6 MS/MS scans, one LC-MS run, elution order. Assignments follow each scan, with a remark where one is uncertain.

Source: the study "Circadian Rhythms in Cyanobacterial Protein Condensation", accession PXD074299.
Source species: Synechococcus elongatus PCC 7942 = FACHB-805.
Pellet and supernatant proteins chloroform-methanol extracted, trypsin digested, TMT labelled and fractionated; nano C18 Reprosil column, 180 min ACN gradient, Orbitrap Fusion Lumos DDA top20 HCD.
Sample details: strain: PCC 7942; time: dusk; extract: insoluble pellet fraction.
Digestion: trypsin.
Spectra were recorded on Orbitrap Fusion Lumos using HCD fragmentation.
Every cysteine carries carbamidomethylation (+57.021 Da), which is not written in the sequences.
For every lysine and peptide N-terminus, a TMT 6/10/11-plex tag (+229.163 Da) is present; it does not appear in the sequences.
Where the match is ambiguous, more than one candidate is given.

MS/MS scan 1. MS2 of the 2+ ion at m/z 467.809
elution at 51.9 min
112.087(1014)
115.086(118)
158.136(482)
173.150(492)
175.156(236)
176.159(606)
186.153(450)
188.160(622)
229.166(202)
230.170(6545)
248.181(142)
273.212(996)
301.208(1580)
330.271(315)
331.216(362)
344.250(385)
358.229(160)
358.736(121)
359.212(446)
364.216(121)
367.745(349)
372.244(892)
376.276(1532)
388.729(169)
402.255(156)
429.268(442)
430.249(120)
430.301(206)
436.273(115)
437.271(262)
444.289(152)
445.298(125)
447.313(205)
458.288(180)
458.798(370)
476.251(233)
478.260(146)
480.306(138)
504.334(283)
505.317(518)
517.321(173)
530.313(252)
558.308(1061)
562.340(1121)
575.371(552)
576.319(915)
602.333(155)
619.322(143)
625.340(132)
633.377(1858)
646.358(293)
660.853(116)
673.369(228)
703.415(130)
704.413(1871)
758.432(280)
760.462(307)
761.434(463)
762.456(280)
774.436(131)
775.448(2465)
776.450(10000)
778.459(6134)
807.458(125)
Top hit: unknown

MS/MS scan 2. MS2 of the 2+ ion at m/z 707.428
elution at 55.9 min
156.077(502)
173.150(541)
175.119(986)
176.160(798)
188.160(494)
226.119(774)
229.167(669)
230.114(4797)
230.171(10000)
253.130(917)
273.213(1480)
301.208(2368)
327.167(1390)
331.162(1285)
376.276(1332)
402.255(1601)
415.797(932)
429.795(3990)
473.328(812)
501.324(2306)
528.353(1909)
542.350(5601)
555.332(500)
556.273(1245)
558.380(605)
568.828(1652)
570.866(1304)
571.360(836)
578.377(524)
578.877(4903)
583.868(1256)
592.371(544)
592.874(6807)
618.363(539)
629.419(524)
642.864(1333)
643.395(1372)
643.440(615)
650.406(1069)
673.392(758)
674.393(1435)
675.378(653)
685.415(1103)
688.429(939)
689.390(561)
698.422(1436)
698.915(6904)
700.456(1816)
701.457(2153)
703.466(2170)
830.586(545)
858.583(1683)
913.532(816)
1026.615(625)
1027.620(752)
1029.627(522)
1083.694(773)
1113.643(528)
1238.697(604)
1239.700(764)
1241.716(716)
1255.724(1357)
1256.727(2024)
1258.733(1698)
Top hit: unassigned

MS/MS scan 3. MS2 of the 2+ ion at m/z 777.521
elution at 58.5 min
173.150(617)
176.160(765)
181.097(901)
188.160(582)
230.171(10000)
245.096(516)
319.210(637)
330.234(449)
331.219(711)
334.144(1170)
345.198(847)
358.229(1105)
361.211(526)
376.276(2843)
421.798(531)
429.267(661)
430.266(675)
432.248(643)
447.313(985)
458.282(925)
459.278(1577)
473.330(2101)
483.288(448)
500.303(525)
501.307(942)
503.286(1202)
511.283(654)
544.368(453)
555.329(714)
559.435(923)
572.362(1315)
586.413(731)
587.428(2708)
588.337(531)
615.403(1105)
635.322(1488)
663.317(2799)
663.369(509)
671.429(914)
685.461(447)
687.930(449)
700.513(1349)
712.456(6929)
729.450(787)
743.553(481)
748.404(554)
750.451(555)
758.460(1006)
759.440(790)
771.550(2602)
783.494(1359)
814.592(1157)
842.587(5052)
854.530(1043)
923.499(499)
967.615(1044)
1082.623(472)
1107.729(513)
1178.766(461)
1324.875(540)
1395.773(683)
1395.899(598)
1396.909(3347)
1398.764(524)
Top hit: KLAAPPAAK (99%)
Calculated mass: 1553.0273 Da; Residues the ladder does not order: P6-A7
Fragment assignments: y1 +K 376.28; y2 +A 447.31; y4 +PA 615.40; y5 +P 712.46; y6 +A 783.49; y7 +A 854.53; y8 +L 967.62; b1 +K 587.43; b2 +L 700.51; b3 +A 771.55; b4 +A 842.59; b4^2+ 421.80; b7 +PPA 1107.73; b8 +A 1178.77; a1 559.44; a3 743.55; a4 814.59; whole tag 230.17

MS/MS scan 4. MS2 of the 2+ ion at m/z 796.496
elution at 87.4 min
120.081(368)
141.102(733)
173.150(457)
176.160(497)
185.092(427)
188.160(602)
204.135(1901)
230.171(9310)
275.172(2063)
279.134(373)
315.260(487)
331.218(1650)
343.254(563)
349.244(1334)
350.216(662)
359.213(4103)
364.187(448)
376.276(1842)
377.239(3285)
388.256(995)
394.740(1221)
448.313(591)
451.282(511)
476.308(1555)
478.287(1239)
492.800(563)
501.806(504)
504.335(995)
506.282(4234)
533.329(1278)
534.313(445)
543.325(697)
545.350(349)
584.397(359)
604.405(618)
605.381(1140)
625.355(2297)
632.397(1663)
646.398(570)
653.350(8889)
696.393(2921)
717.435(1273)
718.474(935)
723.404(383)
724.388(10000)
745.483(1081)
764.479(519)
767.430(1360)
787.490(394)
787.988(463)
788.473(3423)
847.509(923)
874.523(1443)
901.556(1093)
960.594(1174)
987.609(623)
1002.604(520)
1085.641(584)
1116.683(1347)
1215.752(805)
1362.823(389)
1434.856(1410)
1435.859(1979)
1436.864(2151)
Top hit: FVGVLELTQK (99%)
Calculated mass: 1590.9751 Da; Residues the ladder does not order: none
Fragment assignments: y1 +K 376.28; y2 +Q 504.34; y3 +T 605.38; y5 +EL 847.51; y6 +L 960.59; y8 +GV 1116.68; y9 +V 1215.75; b1 +F 377.24; b2 +V 476.31; b3 +G 533.33; b4 +V 632.40; b5 +L 745.48; b6 +E 874.52; b7 +L 987.61; a1 349.24; a2 448.31; a4 604.41; p-H2O^2+ 787.49; p-NH3^2+ 787.99; immonium F 120.08; whole tag 230.17

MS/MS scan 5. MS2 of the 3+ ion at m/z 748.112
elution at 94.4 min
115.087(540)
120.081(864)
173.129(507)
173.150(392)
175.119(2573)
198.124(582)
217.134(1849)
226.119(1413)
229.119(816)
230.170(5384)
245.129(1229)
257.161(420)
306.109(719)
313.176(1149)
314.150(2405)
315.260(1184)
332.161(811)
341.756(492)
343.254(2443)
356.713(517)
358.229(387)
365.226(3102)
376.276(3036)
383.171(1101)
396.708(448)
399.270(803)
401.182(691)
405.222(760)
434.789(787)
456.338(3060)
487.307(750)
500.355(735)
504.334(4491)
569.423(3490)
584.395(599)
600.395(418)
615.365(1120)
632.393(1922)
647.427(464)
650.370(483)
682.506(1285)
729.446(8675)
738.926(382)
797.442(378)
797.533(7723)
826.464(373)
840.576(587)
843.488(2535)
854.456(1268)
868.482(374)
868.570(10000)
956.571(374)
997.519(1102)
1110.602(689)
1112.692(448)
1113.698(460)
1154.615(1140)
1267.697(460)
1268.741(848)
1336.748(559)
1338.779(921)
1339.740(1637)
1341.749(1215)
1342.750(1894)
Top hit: LLILDAPFSSLNPQQK (99%)
Calculated mass: 2241.3138 Da; Residues the ladder does not order: P7-F8
Fragment assignments: y1 +K 376.28; y2 +Q 504.33; y3 +Q 632.39; y4 +P 729.45; y4^2+ 365.23; y5 +N 843.49; y6 +L 956.57; b1 +L 343.25; b2 +L 456.34; b3 +I 569.42; b4 +L 682.51; b5 +D 797.53; b6 +A 868.57; b8 +PF 1112.69; y2-NH3 487.31; y3-NH3 615.37; y4-NH3^2+ 356.71; y5-NH3 826.46; b10-H2O 1268.74; a1 315.26; a6 840.58; int(PQ-CO) 198.12; int(PF-CO) 217.13; int(PQ) 226.12; int(LD) 229.12; int(PF) 245.13; int(PFS-H2O) 314.15; int(PFS) 332.16; immonium F 120.08; whole tag 230.17; b8 M+1 1113.70

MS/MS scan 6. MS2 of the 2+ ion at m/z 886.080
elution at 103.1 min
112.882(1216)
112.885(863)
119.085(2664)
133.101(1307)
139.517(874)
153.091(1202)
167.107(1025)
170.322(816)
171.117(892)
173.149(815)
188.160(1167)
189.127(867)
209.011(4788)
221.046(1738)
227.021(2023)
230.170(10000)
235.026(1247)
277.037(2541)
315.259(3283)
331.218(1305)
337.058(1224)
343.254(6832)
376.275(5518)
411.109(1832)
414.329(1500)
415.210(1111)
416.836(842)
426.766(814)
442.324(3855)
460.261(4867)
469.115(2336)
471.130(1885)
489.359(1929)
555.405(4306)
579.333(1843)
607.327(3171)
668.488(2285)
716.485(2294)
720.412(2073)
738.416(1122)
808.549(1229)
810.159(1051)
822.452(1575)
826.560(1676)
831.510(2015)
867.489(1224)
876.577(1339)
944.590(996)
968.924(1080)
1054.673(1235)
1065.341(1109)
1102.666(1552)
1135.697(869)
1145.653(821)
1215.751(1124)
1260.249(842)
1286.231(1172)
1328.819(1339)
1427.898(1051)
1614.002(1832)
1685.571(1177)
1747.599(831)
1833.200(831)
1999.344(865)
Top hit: unassigned
Seems to contain ions of: IVLLSAIDNLIK (2+), giving y1 376.28; b2 442.32; y2 489.36; b3 555.41; b4 668.49; y4 716.49; b6 826.56; y5 831.51; y6 944.59; b8 1054.67; y8 1102.67; y9 1215.75; y10 1328.82; y11 1427.90